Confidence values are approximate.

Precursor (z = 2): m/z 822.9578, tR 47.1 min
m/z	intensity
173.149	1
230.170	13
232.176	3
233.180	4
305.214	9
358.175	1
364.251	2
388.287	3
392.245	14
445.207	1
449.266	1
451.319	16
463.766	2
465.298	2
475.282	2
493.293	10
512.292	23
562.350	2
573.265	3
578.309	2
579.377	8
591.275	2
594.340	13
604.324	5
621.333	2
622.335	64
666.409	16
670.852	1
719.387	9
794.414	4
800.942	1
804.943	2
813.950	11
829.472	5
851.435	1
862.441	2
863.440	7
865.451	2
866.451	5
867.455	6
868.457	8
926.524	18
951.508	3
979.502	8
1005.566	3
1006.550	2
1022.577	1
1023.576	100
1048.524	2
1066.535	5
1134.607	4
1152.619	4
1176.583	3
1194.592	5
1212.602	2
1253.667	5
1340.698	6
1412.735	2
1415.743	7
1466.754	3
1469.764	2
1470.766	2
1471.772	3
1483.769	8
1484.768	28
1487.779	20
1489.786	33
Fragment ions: 1023.576 = y6, 622.335 = b3, 512.292 = y6^2, 926.524 = y5, 451.319 = y1, 666.409 = y3, 392.245 = b1, 594.340 = a3, 813.950 = p-H2O^2, 493.293 = b2, 719.387 = b4, 305.214 = whole tag, 979.502 = b6, 579.377 = y2, 1253.667 = y8, 1194.592 = b8, 1066.535 = b7, 829.472 = y4, 604.324 = b3-H2O, 1152.619 = y7, 1134.607 = y7-H2O, 1005.566 = y6-H2O, 951.508 = a6, 573.265 = internal PPYSQ, 1176.583 = b8-H2O, 463.766 = y5^2, 1006.550 = y6-NH3, 364.251 = a1, 465.298 = a2, 562.350 = y2-NH3, 475.282 = b2-H2O, 1048.524 = b7-H2O, 445.207 = internal PPYS, 358.175 = internal PPY
Peptide matches:
#1 [+304.2071]-STEPPYSQK[+304.2071] - 99%
PTMs: a TMTpro tag on the N-terminus and a TMTpro tag on K9; Chemical formula: C61[13C]14H119N13[15N]4O23; Error: -0.3 ppm; Intensity explained: 67%; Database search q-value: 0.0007; Cleavage: one end was not made by the enzyme

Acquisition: This one is from Homo sapiens. Sample details: strain: SK-MEL-28; material: melanoma cells. Digestion was done with trypsin. Mass spectrometer Orbitrap Exploris 480, fragmentation HCD.